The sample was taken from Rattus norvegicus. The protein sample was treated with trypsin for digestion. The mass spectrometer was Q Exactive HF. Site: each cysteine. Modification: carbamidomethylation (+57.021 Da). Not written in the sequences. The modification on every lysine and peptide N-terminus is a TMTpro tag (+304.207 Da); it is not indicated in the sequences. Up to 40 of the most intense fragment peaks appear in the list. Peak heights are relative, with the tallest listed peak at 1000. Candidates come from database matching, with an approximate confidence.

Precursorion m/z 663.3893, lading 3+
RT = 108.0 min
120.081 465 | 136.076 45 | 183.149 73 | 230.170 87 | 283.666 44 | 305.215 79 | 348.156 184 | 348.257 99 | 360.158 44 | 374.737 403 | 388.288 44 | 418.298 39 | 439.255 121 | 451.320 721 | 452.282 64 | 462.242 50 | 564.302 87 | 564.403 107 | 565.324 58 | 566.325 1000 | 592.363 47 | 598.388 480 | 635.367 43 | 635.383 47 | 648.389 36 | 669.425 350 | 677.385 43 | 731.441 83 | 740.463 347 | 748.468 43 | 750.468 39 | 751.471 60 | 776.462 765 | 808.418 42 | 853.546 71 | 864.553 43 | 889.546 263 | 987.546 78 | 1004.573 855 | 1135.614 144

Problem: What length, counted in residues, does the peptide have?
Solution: A total of 12 residues.

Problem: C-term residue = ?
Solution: Lysine (K).

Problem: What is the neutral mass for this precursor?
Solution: The value is 1987.146 Da, the product of (m/z − 1.00728) and 3.

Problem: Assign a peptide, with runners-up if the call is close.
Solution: FNPILDMLAAFK
Reliability: 0.99

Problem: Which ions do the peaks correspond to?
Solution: 451.320 y1; 598.388 y2; 669.425 y3; 740.463 y4; 853.546 y5; 452.282 b1; 566.325 b2; 776.462 b4; 889.546 b5; 1004.573 b6; 1135.614 b7; 987.546 b6-NH3; 635.383 a3; 748.468 a4; 360.158 internal LDM; 439.255 internal PILD; 120.081 immonium F; 305.215 tag ion

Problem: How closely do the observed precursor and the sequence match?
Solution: Calc. m/z 663.3893, error -0.1 ppm.

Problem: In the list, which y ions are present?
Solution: y1, y2, y3, y4 and y5.

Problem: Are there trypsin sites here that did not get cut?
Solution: No, none.